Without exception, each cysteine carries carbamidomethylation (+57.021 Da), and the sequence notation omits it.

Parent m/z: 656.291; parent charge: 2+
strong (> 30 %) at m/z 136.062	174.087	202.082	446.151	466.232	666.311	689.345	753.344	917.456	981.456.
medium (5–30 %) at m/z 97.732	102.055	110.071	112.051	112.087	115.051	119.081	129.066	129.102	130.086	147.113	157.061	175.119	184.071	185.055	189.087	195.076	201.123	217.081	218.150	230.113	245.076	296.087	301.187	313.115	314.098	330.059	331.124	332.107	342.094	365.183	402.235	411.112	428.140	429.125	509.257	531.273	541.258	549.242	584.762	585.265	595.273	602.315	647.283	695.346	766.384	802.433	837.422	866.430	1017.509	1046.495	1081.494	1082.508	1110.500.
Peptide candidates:
1. NSEDLSAETM(+15.99)AK (99%)
Calculated mass: 1310.5660 Da | Cleavages seen: 10 of 11 | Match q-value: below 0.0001 | Protein match: Protein phosphatase methylesterase 1 (Ppme1, Q8BVQ5) | Neutral mass: 1310.567 Da | Order not fixed by the main ion series: N1-S2
Interpreted peaks: 147.11 y1, 218.15 y2, 365.18 y3, 466.23 y4, 595.27 y5, 666.31 y6, 753.34 y7, 866.43 y8, 981.46 y9, 1110.50 y10, 202.08 b2, 331.12 b3, 446.15 b4, 129.10 y1-H2O, 130.09 y1-NH3, 201.12 y2-NH3, 301.19 y3-CH4SO, 402.24 y4-CH4SO, 531.27 y5-CH4SO, 602.32 y6-CH4SO, 689.35 y7-CH4SO, 802.43 y8-CH4SO, 917.46 y9-CH4SO, 1046.50 y10-CH4SO, 184.07 b2-H2O, 185.06 b2-NH3, 313.12 b3-H2O, 314.10 b3-NH3, 428.14 b4-H2O, 429.13 b4-NH3, 174.09 a2, 647.28 p-H2O++, 189.09 int. SE-CO, 217.08 int. SE, 245.08 int. ED, 332.11 int. SED, 102.06 E immonium

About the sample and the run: The sample was obtained from Mus musculus. The sample: material: whole brain; genotype: wild type (Grb2 fl/fl control). The protease used was trypsin. Peptides were fragmented with HCD and the spectra were recorded on Q Exactive Plus.